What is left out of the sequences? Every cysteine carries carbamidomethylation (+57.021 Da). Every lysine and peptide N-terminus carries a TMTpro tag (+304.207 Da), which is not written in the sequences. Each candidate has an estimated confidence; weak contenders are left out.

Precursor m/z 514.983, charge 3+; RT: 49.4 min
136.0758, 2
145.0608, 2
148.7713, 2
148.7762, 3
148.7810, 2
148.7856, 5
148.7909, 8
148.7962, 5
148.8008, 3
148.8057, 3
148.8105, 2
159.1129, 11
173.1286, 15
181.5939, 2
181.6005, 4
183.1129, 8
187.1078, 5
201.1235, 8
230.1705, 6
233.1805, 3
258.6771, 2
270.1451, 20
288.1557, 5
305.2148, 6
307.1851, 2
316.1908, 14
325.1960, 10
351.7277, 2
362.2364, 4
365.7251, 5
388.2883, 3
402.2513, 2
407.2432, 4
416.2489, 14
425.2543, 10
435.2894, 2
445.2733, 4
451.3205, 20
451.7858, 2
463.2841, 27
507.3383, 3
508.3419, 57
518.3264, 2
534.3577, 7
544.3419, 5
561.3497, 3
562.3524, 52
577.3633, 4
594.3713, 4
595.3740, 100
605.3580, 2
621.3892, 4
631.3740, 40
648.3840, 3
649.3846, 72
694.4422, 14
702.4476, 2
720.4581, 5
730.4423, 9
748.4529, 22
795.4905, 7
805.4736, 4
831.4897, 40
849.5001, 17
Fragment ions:
internal SG 145.0608
internal VS-CO 159.1129
internal TV-CO 173.1286
internal TV-H2O 183.1129
internal VS 187.1078
internal TV 201.1235
internal TVS-H2O 270.1451
internal TVS 288.1557
cleaved tag 305.2148
b1 362.2364
a2 435.2894
b2-H2O 445.2733
y1 451.3205
b2 463.2841
y2 508.3419
a3 534.3577
b3-H2O 544.3419
b3 562.3524
y3-H2O 577.3633
y3 595.3740
a4 621.3892
b4-H2O 631.3740
b4 649.3846
y4 694.4422
a5 720.4581
b5-H2O 730.4423
b5 748.4529
y5 795.4905
b6-H2O 831.4897
b6 849.5001
Best candidate: GTVSVTVSGK
Assignment confidence: confident
Modifications: only the fixed ones
Molecular formula: C55[13C]14H121N13[15N]4O21
Theoretical neutral mass: 1541.9274 Da
Matched intensity: 81%
Bond coverage: 9 of 9
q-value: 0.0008
Species: Mus musculus
Precursor neutral mass: 1541.927 Da
Order not shown by the fragments: none

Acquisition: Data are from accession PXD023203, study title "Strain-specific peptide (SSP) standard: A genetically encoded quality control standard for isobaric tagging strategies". organism=Mus musculus. Cleavage enzyme: trypsin. Instrument: Orbitrap Eclipse (fragmentation by HCD).